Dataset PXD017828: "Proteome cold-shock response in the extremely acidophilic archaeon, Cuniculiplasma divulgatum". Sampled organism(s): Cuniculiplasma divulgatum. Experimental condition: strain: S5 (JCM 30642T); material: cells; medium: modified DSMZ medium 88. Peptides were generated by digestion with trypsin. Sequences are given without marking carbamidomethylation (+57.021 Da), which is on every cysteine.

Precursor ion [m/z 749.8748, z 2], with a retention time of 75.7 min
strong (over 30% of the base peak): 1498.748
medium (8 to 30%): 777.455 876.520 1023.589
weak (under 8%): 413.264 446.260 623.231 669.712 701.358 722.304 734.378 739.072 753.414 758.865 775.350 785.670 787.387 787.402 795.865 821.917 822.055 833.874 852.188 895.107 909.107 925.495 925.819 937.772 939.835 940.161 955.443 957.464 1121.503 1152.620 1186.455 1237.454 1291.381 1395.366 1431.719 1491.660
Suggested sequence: DSGSEFVFLADLAK 90%
Share of listed intensity explained: 62%
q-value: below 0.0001
From protein: Large ribosomal subunit protein eL18 (rpl18e, A0A1N5VRV6)
Residues: 97-110
Order not shown by the fragments: D1-S4, F8-A10, D11-K14
Annotation:
y4+: 446.260
y7+: 777.455
y8+: 876.520
y9+: 1023.589
y10+: 1152.620
b6+: 623.231
b7+: 722.304
prec+: 1498.748